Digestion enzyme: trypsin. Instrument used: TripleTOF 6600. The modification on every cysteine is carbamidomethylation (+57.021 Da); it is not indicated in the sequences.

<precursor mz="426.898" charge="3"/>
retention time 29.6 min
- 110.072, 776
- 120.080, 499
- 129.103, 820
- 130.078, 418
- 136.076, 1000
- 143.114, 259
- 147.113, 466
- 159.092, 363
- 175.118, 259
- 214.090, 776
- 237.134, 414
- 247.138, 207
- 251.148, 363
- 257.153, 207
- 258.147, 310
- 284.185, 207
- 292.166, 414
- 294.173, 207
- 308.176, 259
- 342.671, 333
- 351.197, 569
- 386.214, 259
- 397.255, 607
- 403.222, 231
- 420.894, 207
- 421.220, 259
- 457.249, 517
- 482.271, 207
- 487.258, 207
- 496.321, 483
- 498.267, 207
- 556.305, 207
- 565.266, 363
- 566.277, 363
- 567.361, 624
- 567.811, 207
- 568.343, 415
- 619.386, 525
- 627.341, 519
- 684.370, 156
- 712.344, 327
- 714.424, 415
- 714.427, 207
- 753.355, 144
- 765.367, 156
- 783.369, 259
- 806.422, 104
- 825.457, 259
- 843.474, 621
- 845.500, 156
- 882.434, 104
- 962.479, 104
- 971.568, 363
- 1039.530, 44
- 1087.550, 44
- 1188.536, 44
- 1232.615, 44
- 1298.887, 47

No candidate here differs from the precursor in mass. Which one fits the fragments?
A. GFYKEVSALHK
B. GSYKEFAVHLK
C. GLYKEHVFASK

GSYKEFAVHLK, choice B.

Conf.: near certain, 99%
What each peak is: 147.113 y1+ +K, 397.255 y3+ +HL, 496.321 y4+ +V, 567.361 y5+ +A, 284.185 y5++, 714.427 y6+ +F, 843.474 y7+ +E, 971.568 y8+ +K, 567.811 y9++ +Y, 565.266 b5+, 783.369 b7+ +FA, 882.434 b8+ +V, 129.103 y1-H2O+, 825.457 y7-H2O+, 765.367 b7-H2O+, 420.894 prec-H2O+++, 421.220 prec-NH3+++, 237.134 VH internal, 258.147 KE internal, 292.166 YK internal, 110.072 imm. H, 120.080 imm. F, 136.076 imm. Y